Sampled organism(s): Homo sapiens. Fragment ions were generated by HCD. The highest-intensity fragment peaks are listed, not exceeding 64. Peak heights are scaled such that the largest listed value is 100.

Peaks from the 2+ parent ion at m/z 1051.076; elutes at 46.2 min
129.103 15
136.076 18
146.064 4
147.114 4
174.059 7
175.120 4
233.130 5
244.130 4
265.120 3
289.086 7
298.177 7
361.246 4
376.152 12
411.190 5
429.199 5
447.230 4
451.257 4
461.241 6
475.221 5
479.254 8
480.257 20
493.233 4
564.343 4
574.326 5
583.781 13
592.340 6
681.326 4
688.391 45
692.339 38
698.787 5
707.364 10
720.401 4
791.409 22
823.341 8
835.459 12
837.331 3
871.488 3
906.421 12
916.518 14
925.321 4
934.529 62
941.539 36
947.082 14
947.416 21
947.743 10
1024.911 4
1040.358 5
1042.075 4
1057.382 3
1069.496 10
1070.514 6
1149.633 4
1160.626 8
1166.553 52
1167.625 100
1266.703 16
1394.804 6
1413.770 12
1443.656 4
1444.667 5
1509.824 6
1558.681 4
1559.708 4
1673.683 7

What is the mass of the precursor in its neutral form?
A neutral mass of 2100.137 Da follows from (m/z − 1.00728) × 2.

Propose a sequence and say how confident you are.
- LTTYLDKVPEPGVPTETIK	99%

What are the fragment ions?
129.103 is y1-H2O+ | 136.076 is imm(Y) | 147.114 is y1+ | 244.130 is int DK | 265.120 is int TY | 298.177 is b3-H2O+ | 361.246 is y3+ | 429.199 is int PTET | 451.257 is a4+ | 461.241 is b4-H2O+ | 479.254 is b4+ | 493.233 is int TYLD | 564.343 is a5+ | 574.326 is b5-H2O+ | 592.340 is b5+ | 688.391 is y6+ | 707.364 is b6+ | 835.459 is b7+ | 916.518 is b8-H2O+ | 934.529 is b8+ | 941.539 is y9+ | 1042.075 is prec-H2O++ | 1149.633 is y11-H2O+ | 1160.626 is b10+ | 1167.625 is y11+ | 1266.703 is y12+ | 1394.804 is y13+ | 1413.770 is b13+ | 1509.824 is y14+

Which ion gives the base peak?
mz=1167.625; ion=y11+; description=the last 11 residues (PEPGVPTETIK), charge 1+